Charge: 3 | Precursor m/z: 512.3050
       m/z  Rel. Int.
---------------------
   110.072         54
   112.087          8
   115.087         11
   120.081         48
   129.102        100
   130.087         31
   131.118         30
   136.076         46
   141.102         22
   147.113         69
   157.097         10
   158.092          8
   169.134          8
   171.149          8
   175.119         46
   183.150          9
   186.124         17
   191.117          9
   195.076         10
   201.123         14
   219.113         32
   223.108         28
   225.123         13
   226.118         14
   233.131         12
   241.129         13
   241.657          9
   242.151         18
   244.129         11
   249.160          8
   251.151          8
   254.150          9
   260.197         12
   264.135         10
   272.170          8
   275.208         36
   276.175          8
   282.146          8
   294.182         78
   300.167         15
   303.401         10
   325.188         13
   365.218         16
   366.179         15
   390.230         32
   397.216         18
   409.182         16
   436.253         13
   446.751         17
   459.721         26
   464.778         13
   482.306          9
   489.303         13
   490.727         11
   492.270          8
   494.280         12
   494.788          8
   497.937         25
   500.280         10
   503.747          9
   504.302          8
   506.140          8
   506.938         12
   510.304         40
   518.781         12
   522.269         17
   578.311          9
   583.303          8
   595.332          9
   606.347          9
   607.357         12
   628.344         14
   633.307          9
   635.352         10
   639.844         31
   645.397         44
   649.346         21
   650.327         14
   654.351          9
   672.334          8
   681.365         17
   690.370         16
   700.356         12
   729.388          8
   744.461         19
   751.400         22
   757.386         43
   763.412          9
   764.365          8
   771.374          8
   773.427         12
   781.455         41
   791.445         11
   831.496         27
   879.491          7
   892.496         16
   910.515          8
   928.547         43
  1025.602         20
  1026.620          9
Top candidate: (cam)-KNPLPPSVGVVDKK
Est. probability: 90%
Alternatives: none close
Precursor mass error: +3.4 ppm; Explained intensity: 33%; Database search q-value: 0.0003; From protein: SERPINE1 mRNA-binding protein 1 (SERBP1, Q8NC51); Position in protein: 79-92; Taxon: Homo sapiens; Measured neutral mass: 1533.893 Da; Stretches of unproven order: G9-V10, V11-D12
Assigned peaks: 129.102 -> y1-H2O; 130.087 -> y1-NH3; 147.113 -> y1; 186.124 -> b1; 226.118 -> SVG-H2O internal; 244.129 -> SVG internal; 264.135 -> PPS-H2O internal; 272.170 -> a2; 275.208 -> y2; 282.146 -> PPS internal; 300.167 -> b2; 325.188 -> NPL internal; 397.216 -> b3; 464.778 -> y9++; 482.306 -> a4; 489.303 -> y4; 504.302 -> y10-H2O++; 510.304 -> b4; 607.357 -> b5; 645.397 -> y6; 744.461 -> y7; 773.427 -> b7-H2O; 791.445 -> b7; 831.496 -> y8; 928.547 -> y9; 1025.602 -> y10

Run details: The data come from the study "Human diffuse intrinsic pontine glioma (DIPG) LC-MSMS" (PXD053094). The material is from Homo sapiens. Recorded for this sample: material: anti-Flag immunoprecipitate from whole-cell lysate; extract: Flag affinity pull-down, SDS-PAGE gel bands. The peptides result from digestion with trypsin. Run on Q Exactive HF, fragmented with HCD.